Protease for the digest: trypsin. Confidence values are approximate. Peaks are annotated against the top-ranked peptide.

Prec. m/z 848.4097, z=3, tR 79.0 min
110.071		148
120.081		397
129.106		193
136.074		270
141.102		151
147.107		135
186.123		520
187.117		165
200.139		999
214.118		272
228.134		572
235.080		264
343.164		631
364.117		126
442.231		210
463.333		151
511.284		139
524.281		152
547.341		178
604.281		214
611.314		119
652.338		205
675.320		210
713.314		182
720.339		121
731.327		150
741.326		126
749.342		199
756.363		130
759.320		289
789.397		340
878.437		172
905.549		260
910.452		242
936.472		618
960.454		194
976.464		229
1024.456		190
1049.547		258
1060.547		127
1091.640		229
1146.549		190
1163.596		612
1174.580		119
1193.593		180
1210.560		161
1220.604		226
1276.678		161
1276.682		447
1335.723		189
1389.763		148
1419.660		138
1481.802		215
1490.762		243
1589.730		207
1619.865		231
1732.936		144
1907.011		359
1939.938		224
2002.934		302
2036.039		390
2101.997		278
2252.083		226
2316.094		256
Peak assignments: y4+ = 604.281 | y5+ +A = 675.320 | y8+ +DYA = 1024.456 | y10+ +SV = 1210.560 | y17+ = 2002.934 | y18+ +V = 2101.997 | y20+ +DV = 2316.094 | b2+ +NI = 228.134 | b3+ +D = 343.164 | b4+ +V = 442.231 | b9+ = 976.464 | b11+ +PF = 1220.604 | b18+ = 1939.938 | y8-CH4SO+ = 960.454 | y10-CH4SO+ = 1146.549 | y20-CH4SO+ = 2252.083 | b5-NH3+ = 524.281 | a2+ = 200.139 | imm(F) = 120.081 | imm(Y) = 136.074
Peptide candidates:
1) NIDVVAINDPFISVDYAAYM(ox)FK plus a sodium ion in place of a proton (+21.982 Da), site not determined (tentative)
Precursor neutral mass: 2542.207 Da